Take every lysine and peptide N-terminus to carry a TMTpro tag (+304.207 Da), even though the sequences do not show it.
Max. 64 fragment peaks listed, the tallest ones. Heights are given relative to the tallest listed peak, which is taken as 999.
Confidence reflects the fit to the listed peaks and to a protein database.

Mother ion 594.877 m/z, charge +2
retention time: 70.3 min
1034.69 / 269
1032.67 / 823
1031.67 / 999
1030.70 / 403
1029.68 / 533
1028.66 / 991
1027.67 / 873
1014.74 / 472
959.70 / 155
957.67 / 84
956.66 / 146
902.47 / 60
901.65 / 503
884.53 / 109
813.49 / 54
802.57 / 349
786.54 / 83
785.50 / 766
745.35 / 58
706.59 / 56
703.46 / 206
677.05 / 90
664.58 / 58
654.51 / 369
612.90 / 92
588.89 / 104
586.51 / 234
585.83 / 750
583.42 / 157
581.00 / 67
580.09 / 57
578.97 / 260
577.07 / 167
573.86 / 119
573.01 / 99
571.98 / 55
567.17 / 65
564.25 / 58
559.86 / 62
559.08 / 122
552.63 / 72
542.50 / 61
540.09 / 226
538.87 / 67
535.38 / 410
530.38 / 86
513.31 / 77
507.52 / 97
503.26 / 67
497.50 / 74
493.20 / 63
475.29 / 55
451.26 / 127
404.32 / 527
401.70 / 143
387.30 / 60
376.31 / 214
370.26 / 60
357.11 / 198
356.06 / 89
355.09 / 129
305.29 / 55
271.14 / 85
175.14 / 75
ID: VMPAVVIR
Confidence in the match: 98%
Other possibilities: none
Formula: C48[13C]7H98N12[15N]2O12S; Monoisotopic mass: 1187.7385 Da; Intensity explained: 36%; Cleavages seen: 6 of 7; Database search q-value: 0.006; Precursor neutral mass: 1187.739 Da
Interpreted peaks:
| m/z | ion |
|---|---|
| 175.14 | y1 |
| 387.30 | y3 |
| 654.51 | y6 |
| 785.50 | y7 |
| 404.32 | b1 |
| 535.38 | b2 |
| 703.46 | b4 |
| 802.57 | b5 |
| 901.65 | b6 |
| 1014.74 | b7 |
| 271.14 | y2-NH3 |
| 370.26 | y3-NH3 |
| 376.31 | a1 |
| 507.52 | a2 |
| 585.83 | parent-H2O 2+ |
| 786.54 | y7 M+1 |
| 902.47 | b6 M+1 |

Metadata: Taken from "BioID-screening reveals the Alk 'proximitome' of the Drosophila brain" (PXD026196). Sample source (organism): Drosophila melanogaster. The study maps proteins in proximity to the receptor tyrosine kinase Alk in the Drosophila larval brain by in vivo proximity labelling with BirA*, TurboID and miniTurbo fused to endogenous Alk via CRISPR/Cas9 knock-in. Biotinylated proteins were enriched on streptavidin and quantified by multiplexed TMTpro LC-MS/MS against control brains. Sample details: material: larval brain; extract: streptavidin pull-down of biotinylated proteins. The protease here was trypsin. Spectra were recorded on Orbitrap Fusion Lumos using CID fragmentation. Fragment tolerance: 0.5 m/z.